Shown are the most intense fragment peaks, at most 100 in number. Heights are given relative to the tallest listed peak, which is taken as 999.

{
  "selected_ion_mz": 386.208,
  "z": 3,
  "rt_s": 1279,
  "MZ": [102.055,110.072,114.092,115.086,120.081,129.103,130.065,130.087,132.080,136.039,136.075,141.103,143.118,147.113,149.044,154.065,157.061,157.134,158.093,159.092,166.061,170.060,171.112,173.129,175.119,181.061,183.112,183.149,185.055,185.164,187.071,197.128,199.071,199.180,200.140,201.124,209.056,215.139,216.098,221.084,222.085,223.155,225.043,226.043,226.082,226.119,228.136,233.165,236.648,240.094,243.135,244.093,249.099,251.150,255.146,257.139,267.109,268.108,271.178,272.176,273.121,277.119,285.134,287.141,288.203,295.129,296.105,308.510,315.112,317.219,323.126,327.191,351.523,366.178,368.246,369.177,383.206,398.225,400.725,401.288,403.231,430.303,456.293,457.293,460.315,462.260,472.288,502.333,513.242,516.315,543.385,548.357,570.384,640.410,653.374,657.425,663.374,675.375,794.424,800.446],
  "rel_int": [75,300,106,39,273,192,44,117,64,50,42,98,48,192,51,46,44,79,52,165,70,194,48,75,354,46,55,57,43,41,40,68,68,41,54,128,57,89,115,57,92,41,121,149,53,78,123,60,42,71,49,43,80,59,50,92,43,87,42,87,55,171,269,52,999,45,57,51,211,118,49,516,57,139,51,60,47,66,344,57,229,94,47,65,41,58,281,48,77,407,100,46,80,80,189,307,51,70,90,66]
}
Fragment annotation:
175.119,y(1) +R
288.203,y(2) +L
403.231,y(3) +D
516.315,y(4) +L
653.374,y(5) +H
327.191,y(5)++
800.446,y(6) +F
400.725,y(6)++
244.093,b(2) +NE
158.093,y(1)-NH3
271.178,y(2)-NH3
226.082,b(2)-H2O
216.098,a(2)
366.178,internal HLD
102.055,imm. E
110.072,imm. H
120.081,imm. F
Assignment: NEIFHLDLR, secure
Mods: none; Monoisotopic mass: 1155.6037 Da; Matched intensity: 38%; Bonds covered: 7 of 8; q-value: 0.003; From protein: Chemotaxis protein CheA (VC_2063, Q9KQD7); Protein positions: 666-674; Taxon: Vibrio cholerae; Order not fixed by the main ion series: N1-E2

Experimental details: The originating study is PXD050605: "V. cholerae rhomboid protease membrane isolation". Taxon: Vibrio cholerae O1 biovar El Tor str. N16961. Sample details: strain: N16961; material: membrane fraction; fraction: gel band 10. The proteins were cleaved with trypsin. For these measurements the instrument was Orbitrap Fusion Lumos.